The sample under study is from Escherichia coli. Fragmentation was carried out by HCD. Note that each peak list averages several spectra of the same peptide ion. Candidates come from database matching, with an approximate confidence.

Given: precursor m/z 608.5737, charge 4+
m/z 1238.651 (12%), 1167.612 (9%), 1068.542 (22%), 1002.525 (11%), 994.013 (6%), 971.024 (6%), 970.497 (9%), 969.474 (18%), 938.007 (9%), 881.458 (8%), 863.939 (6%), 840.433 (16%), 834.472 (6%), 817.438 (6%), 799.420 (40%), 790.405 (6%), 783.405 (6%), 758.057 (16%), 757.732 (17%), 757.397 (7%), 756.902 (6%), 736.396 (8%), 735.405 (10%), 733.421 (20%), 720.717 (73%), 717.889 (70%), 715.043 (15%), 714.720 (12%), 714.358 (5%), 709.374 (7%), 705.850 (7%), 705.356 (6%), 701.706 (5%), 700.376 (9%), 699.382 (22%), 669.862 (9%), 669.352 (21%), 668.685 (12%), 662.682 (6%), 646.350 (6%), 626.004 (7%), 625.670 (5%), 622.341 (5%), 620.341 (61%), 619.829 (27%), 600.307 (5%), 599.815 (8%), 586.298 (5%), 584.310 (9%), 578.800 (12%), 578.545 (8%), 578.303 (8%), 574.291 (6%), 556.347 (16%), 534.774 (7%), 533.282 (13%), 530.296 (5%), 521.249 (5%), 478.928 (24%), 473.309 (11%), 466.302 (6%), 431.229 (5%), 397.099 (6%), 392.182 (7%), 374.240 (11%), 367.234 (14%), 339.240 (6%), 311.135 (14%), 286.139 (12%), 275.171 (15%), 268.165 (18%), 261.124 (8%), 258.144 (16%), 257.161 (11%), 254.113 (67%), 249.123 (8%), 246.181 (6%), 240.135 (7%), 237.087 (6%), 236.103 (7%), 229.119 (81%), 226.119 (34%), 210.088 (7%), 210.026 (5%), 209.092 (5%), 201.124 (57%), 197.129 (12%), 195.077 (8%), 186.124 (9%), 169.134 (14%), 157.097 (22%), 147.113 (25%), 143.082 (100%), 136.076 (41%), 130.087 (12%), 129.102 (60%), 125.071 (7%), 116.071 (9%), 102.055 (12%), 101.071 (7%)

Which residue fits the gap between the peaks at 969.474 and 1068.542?
The spacing comes out at 99.068. That corresponds to valine (V), residue mass 99.068.

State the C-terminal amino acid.
Lysine (K)

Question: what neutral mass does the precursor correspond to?
First m/z − 1.00728, then × 4: 2430.266 Da.

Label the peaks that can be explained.
ion	m/z
imm. E	102.055
y1-H2O	129.102
y1-NH3	130.087
imm. Y	136.076
y1	147.113
b2-H2O	195.077
y4-NH3^2+	201.124
y2	246.181
y5-NH3^2+	258.144
internal PVA	268.165
internal VEG	286.139
internal PVAV	367.234
internal VEY	392.182
internal YPVA	431.229
internal PVAVV	466.302
y14^3+	478.928
y15^3+	533.282
y10^2+	534.774
y11^2+	584.310
y12^2+	619.829
y6	646.350
y14-NH3^2+	709.374
y14^2+	717.889
y7	783.405
y15^2+	799.420
y8	840.433
y16^2+	863.939
y9	969.474
y10	1068.542
y11	1167.612
y12	1238.651

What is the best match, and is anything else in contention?
DPHKKVEYPVAVVEGHNNATVK [0.99]

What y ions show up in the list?
y1, y2, y6, y7, y8, y9, y10, y11, y12, y14, y15 and y16.

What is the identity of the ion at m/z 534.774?
The ion at m/z 534.774 is y10^2+, corresponding to the last 10 residues (VEGHNNATVK), charge 2+.